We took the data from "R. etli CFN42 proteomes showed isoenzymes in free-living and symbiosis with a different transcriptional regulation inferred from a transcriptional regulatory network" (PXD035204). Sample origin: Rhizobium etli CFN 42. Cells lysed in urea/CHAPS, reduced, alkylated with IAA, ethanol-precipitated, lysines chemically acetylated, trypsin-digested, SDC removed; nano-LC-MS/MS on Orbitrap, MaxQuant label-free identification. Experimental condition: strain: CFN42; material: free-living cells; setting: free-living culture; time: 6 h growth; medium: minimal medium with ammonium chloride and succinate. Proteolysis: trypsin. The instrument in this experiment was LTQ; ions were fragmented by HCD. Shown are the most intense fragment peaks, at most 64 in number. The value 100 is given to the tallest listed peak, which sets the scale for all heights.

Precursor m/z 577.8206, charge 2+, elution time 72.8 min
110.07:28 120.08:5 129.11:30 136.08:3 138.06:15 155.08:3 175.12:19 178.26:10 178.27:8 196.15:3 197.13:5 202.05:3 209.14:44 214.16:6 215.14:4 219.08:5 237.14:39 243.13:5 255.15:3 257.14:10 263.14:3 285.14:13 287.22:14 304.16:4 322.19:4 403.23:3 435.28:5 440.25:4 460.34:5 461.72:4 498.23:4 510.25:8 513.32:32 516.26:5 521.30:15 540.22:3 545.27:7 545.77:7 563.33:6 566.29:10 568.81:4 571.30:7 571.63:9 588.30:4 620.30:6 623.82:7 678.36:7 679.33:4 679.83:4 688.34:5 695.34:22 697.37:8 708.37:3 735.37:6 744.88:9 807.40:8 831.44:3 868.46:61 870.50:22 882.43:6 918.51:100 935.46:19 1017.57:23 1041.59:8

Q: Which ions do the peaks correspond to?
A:
ion	m/z
imm. H	110.07
imm. Y	136.08
y(1)	175.12
a(2)	209.14
b(2)	237.14
y(2)	304.16
precursor-H2O 2+	568.81
y(6)	708.37
y(8)	918.51
y(9)	1017.57

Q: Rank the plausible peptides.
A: HVPLGLYAER
Match confidence: 0.98
Other candidates: none

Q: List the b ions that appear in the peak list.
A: b2.

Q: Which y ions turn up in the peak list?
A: y1, y2, y6, y8 and y9.

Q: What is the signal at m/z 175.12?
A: The signal at m/z 175.12 is annotated y(1): the last residue (R), charge 1+.

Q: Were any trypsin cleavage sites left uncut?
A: No missed cleavages.